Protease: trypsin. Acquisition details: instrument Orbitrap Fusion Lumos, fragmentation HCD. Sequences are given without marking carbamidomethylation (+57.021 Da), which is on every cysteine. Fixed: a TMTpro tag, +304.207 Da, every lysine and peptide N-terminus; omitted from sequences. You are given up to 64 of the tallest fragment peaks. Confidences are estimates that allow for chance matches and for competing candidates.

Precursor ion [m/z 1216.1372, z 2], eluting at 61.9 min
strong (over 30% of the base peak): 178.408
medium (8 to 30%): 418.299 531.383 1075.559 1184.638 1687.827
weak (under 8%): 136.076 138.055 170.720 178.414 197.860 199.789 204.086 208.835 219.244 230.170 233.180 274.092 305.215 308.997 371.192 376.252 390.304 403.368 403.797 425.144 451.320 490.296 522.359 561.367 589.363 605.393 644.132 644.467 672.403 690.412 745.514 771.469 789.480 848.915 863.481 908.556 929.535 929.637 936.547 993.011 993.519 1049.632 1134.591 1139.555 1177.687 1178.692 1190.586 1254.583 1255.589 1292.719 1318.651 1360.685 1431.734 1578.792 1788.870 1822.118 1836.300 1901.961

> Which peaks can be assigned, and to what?
mz,ion
451.320,y1 +K
522.359,y2 +A
1139.555,y7
1254.583,y8 +D
376.252,b1 +A
490.296,b2 +N
589.363,b3 +V
690.412,b4 +T
789.480,b5 +V
936.547,b6 +F
1049.632,b7 +L
1177.687,b8 +Q
1292.719,b9 +D
605.393,y3-CH4SO
863.481,y5-CH4SO
1075.559,y7-CH4SO
1190.586,y8-CH4SO
1318.651,y9-CH4SO
1431.734,y10-CH4SO
1578.792,y11-CH4SO
672.403,b4-H2O
771.469,b5-H2O
561.367,a3
908.556,a6
305.215,tag ion
1178.692,b8 13C
1255.589,y8 13C

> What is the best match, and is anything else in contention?
ANVTVFLQDPDEEM[Oxidation]AK (0.99)

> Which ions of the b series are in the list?
b1, b2, b3, b4, b5, b6, b7, b8 and b9.

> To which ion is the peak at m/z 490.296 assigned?
The peak at m/z 490.296 belongs to b2, i.e. the first 2 residues (AN), charge 1+.

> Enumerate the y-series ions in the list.
y1, y2, y7 and y8.

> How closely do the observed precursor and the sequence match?
Against the calculated m/z of 1216.1372, the error is 0.0 ppm.